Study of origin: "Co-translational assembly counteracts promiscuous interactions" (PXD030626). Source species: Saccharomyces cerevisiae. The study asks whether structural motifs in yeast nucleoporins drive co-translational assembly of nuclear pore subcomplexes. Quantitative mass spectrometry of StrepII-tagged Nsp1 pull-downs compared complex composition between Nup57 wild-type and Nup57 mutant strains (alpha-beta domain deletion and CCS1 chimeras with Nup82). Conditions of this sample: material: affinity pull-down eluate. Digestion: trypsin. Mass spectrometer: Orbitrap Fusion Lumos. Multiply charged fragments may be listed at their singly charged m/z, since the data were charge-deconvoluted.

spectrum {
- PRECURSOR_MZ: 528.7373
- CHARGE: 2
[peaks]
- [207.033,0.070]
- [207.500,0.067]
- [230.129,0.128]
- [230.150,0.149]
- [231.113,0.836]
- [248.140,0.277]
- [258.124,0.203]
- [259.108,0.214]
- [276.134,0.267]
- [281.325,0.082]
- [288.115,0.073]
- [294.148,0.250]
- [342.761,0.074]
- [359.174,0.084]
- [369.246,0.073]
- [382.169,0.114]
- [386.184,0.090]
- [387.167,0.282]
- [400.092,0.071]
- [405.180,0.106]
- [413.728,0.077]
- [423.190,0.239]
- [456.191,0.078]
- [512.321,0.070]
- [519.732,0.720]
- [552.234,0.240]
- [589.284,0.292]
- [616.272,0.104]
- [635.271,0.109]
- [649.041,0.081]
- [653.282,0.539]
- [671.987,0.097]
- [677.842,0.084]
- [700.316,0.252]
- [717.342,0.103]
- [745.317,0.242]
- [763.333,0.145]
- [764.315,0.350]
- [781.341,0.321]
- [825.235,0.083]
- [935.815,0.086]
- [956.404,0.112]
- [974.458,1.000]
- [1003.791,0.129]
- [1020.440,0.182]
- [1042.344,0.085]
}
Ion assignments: y2+ = 294.15 | y3+ = 423.19 | y4+ = 552.23 | y5+ = 653.28 | y6+ = 781.34 | b2+ = 276.13 | b6+ = 763.33 | y2-CH4SO+ = 230.15 | y3-H2O+ = 405.18 | y5-CH4SO+ = 589.28 | y5-H2O+ = 635.27 | y6-CH4SO+ = 717.34 | y6-NH3+ = 764.32 | y6-H2O++ = 382.17 | y7-NH3++ = 456.19 | b2-H2O+ = 258.12 | b2-NH3+ = 259.11 | b3-H2O+ = 386.18 | b3-NH3+ = 387.17 | b5-H2O+ = 616.27 | b6-H2O+ = 745.32 | a2+ = 248.14 | precursor-H2O++ = 519.73
Leading candidate: QFQTEEM(ox)K (confident, 99%)
Modifications: oxidation on M7
Molecular formula: C44H69N11O17S
Precursor error: +0.6 ppm
Backbone bonds with an ion: 5 of 7
Protein: Importin subunit beta-4 (KAP123, P40069)
Observed mass: 1055.460 Da
Order not shown by the fragments: Q1-F2, M7-K8